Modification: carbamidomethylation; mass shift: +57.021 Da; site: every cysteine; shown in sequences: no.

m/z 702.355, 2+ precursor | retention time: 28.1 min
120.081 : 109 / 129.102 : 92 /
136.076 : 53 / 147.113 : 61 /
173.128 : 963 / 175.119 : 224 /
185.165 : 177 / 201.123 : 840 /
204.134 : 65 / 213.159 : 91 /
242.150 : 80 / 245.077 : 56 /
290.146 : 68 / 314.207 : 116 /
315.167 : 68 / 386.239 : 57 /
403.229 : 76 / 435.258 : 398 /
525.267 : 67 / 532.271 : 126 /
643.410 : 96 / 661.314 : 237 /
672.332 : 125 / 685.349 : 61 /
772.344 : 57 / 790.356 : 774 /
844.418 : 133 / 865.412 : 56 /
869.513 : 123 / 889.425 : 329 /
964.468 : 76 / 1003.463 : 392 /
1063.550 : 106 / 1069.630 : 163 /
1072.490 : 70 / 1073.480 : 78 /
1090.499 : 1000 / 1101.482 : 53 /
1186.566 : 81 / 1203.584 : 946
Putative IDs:
* TVLSNVQ[Deamidated]EELDR	99%
Calculated monoisotopic mass: 1402.6940 Da
Bonds covered: 10 of 11
Protein: Cytoplasmic dynein 1 light intermediate chain 2 (DYNC1LI2, O43237)
Position in protein: 463-474
Organism: Homo sapiens
Order not fixed by the main ion series: T1-V2
Labelled peaks:
mz,ion
175.12,y1
290.15,y2
403.23,y3
532.27,y4
661.31,y5
790.36,y6
889.43,y7
1003.46,y8
1090.50,y9
1203.58,y10
201.12,b2
314.21,b3
772.34,y6-H2O
1072.49,y9-H2O
1073.48,y9-NH3
1186.57,y10-NH3
173.13,a2
185.17,internal-VL-CO
213.16,internal-VL
315.17,internal-LSN

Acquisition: Material from Homo sapiens was analysed. Experimental condition: run type: fraction series; strain: HEK293; material: cells; fraction: 07. Protein digestion was performed with trypsin. Dissociation method: HCD.